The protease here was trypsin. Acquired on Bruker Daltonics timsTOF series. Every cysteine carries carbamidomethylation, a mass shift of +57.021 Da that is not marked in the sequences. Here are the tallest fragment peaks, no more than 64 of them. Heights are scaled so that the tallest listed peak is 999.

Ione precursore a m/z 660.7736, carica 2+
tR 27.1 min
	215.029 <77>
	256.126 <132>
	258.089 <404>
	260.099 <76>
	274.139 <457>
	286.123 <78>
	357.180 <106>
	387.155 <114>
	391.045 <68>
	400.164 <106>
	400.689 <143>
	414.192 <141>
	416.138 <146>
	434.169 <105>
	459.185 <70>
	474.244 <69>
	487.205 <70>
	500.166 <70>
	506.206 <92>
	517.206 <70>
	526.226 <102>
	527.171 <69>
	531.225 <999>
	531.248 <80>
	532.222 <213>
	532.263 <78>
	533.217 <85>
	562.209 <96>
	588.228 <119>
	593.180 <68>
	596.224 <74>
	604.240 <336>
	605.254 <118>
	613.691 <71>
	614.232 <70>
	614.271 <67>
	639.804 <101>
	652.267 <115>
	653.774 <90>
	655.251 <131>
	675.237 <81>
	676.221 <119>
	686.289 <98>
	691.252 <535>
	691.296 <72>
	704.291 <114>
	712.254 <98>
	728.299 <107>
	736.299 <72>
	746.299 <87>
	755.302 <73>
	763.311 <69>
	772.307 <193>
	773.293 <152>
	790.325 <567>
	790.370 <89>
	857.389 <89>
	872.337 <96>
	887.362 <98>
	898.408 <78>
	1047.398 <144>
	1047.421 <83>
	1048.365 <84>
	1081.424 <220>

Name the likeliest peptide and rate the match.
  WSCQEVPCPGT	0.99

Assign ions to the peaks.
- 531.225: y5
- 790.325: b6
- 691.252: b5
- 274.139: y3
- 258.089: PC internal
- 772.307: b6-H2O
- 773.293: b6-NH3
- 416.138: b3-H2O
- 1047.398: b8
- 256.126: y3-H2O
- 652.267: precursor-NH3++
- 434.169: y4
- 887.362: b7
- 562.209: b4
- 1047.421: y9
- 517.206: CQEV internal